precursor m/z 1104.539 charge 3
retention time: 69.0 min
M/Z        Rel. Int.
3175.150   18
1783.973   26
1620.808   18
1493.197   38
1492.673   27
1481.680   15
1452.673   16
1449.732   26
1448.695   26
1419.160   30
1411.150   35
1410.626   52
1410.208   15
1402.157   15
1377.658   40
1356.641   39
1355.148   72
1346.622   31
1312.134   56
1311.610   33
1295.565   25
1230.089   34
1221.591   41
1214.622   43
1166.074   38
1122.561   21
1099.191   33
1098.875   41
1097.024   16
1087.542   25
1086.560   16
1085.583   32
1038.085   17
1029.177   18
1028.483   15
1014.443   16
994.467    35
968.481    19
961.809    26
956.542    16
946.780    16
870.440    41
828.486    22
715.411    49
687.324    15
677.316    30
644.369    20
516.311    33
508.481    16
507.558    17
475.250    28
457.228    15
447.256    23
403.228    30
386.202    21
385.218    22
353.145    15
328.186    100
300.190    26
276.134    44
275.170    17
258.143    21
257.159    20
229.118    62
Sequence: LDVFQSYQSATHEQTKAYEEQLAQLQQK
Match confidence: almost certain
Modifications: none
Molecular formula: C145H223N39O50
Theoretical neutral mass: 3310.6106 Da
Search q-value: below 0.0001
Neutral mass: 3310.595 Da
Order not shown by the fragments: L1-D2, A10-H12, E13-Y18, Q27-K28
Peaks accounted for:
b2 229.12
y2-18 257.16
y2-17 258.14
y2 275.17
int FQ 276.13
a3 300.19
b3 328.19
y3-18 385.22
y3-17 386.20
y3 403.23
a4 447.26
b4 475.25
y4 516.31
y5 644.37
y6 715.41
y7 828.49
y8 956.54
y9 1085.58
parent-17^3 1098.88
y19^2 1122.56
y20^2 1166.07
y10 1214.62
y21-17^2 1221.59
y21^2 1230.09
y22^2 1311.61
y23-17^2 1346.62
y23^2 1355.15
b12 1377.66
y24^2 1419.16

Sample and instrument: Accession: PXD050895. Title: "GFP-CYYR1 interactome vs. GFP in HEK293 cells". Origin (species): Homo sapiens. Sample details: strain: HEK293; material: cell lysate; extract: GFP-Trap affinity pull-down. Protease: trypsin. Fragment spectra were generated by HCD and measured on Q Exactive HF-X.